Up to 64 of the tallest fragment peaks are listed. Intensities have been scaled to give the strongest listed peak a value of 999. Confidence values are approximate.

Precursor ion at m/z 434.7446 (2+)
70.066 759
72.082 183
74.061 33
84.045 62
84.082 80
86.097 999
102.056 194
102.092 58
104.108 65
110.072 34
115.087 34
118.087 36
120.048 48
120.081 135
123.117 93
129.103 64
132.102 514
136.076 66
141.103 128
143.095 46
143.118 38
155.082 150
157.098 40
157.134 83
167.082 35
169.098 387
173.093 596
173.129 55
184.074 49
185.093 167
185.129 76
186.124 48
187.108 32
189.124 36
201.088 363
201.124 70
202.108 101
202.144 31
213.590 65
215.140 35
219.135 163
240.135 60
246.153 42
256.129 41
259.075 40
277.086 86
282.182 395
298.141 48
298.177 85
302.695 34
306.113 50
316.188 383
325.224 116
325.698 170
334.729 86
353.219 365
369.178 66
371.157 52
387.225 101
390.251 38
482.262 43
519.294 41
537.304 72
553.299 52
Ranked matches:
1. AEPALAPSL: 99%
Mods: none | Chemical formula: C39H65N9O13 | Calculated mass: 867.4702 Da | Bond coverage: 7 of 8 | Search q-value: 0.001 | Precursor neutral mass: 867.475 Da | Order taken from the database: A1-E2
Fragment assignments: 132.102 -> y1, 219.135 -> y2, 316.188 -> y3, 387.225 -> y4, 201.088 -> b2, 298.141 -> b3, 369.178 -> b4, 482.262 -> b5, 553.299 -> b6, 201.124 -> y2-H2O, 298.177 -> y3-H2O, 173.093 -> a2, 141.103 -> int(PA-CO), 157.098 -> int(PS-CO), 157.134 -> int(AL-CO), 167.082 -> int(PS-H2O), 169.098 -> int(PA), 185.093 -> int(PS), 185.129 -> int(AL), 256.129 -> int(APS), 282.182 -> int(PAL), 353.219 -> int(PALA), 537.304 -> int(PALAPS), 70.066 -> imm P, 84.045 -> imm E-H2O, 86.097 -> imm L/I, 102.056 -> imm E

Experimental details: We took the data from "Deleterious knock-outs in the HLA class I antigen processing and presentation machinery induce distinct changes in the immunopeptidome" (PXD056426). Species of origin: Homo sapiens. Conditions of this sample: strain: HAP1; material: cultured cells; extract: HLA class I immunopeptides (W6/32 immunoprecipitation). Was there a digestion step? No, the peptides were measured without protease treatment. How were the spectra acquired? On Q Exactive HF, using HCD.